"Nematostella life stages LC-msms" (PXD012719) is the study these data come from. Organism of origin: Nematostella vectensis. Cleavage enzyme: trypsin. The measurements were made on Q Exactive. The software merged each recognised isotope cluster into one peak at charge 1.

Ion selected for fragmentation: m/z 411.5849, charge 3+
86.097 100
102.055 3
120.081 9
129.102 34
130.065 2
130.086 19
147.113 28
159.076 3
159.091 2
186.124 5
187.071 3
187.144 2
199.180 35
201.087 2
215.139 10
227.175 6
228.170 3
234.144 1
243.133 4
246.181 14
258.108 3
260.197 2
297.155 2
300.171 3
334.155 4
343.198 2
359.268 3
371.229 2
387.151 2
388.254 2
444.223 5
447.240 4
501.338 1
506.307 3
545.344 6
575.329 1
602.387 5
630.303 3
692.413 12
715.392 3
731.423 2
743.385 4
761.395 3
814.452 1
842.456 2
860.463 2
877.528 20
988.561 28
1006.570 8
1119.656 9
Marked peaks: 86.097 -> imm. L/I, 102.055 -> imm. E, 120.081 -> imm. F, 129.102 -> y1-18, 130.086 -> y1-17, 147.113 -> y1, 159.076 -> internal EG-28, 159.091 -> imm. W, 186.124 -> internal GK, 187.071 -> internal EG, 199.180 -> a2, 215.139 -> internal LE-28, 227.175 -> b2, 228.170 -> y2-18, 243.133 -> internal LE, 246.181 -> y2, 300.171 -> internal WL, 334.155 -> internal FW, 359.268 -> y3, 447.240 -> internal FWL, 545.344 -> y4, 692.413 -> y5, 877.528 -> y7, 988.561 -> y8-18, 1006.570 -> y8, 1119.656 -> y9
Peptide call: LLEGKFWLVK (secure)
Formula: C62H97N13O13
Theoretical neutral mass: 1231.7329 Da
Precursor mass error: -0.0 ppm
Explained intensity: 87%
Bond coverage: 8 of 9
Measured neutral mass: 1231.733 Da
Order not fixed by the main ion series: G4-K5